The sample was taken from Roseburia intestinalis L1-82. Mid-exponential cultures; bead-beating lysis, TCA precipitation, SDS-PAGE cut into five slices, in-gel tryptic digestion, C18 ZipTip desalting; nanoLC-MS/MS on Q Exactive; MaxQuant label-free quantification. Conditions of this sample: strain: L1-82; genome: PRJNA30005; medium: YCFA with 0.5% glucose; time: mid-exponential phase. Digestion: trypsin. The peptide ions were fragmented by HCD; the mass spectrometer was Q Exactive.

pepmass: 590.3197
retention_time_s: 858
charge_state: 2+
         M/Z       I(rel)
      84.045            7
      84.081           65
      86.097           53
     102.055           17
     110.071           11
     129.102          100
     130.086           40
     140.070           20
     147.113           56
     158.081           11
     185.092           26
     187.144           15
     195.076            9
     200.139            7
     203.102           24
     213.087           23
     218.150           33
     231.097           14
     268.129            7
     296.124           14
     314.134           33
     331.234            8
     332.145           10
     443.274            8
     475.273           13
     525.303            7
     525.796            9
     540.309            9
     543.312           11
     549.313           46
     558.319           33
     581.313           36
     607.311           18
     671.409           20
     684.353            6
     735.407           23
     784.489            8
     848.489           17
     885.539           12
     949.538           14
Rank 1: ETTLKEM(+15.99)LAK, 99%
Chemical formula: C50H90N12O18S
Theoretical neutral mass: 1178.6217 Da
Bond coverage: 8 of 9
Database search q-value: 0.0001
Protein: Large ribosomal subunit protein uL13 (rplM, C7G8L1)
Residues: 86-95
Taxon: Roseburia intestinalis
Order not shown by the fragments: E6-M7
Fragment matches:
84.045 E-H2O immonium
84.081 K-NH3 immonium
86.097 L/I immonium
102.055 a1
129.102 y1-H2O
130.086 y1-NH3
147.113 y1
200.139 y2-H2O
203.102 a2
213.087 b2-H2O
218.150 y2
231.097 b2
314.134 b3-H2O
331.234 y3
332.145 b3
443.274 y8-CH4SO(2+)
475.273 y8(2+)
525.796 y9(2+)
543.312 y5-CH4SO
558.319 p-CH4SO(2+)
581.313 p-H2O(2+)
607.311 y5
671.409 y6-CH4SO
684.353 b6-H2O
735.407 y6
784.489 y7-CH4SO
848.489 y7
885.539 y8-CH4SO
949.538 y8